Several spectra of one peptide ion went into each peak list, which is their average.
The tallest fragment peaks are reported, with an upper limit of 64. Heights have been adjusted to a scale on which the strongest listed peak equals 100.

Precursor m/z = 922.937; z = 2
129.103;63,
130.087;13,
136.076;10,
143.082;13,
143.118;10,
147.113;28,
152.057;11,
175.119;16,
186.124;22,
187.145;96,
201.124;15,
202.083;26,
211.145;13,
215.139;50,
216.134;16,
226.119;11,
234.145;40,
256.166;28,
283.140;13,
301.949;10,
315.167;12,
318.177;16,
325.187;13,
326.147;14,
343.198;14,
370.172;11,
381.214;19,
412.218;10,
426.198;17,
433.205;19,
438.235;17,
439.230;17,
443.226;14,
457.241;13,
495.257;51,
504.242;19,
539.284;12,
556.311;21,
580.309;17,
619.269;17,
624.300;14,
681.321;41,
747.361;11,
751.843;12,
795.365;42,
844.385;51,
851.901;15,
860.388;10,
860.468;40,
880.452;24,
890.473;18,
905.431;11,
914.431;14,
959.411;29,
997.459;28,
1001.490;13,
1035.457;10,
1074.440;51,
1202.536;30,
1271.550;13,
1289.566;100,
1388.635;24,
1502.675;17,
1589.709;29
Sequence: AAISNVSKDDYGEGGFSK [99%]
Modified residues: none; Formula: C79H121N21O30; Calculated monoisotopic mass: 1843.8588 Da; Protein's organism: Escherichia coli; Stretches of unproven order: none
Fragment ions:
1289.566  y12
129.103  y1-18
844.385  y8
1074.440  y10
495.257  y5
795.365  y15^2
681.321  y7
234.145  y2
1202.536  y11
959.411  y9
1589.709  y15
256.166  b3
147.113  y1
202.083  internal SN
1388.635  y13
556.311  b6
381.214  y3
439.230  b5-18
438.235  y4
1502.675  y14
216.134  y2-18
851.901  y16^2
201.124  internal IS
343.198  b4
624.300  y6
914.431  precursor-17^2
457.241  b5
130.087  y1-17
143.082  b2
1271.550  y12-18
1001.490  b10
325.187  b4-18
751.843  y14^2
539.284  b6-17
315.167  internal ISN
136.076  imm Y

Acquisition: Sample origin: Escherichia coli. The experiment used HCD for fragmentation.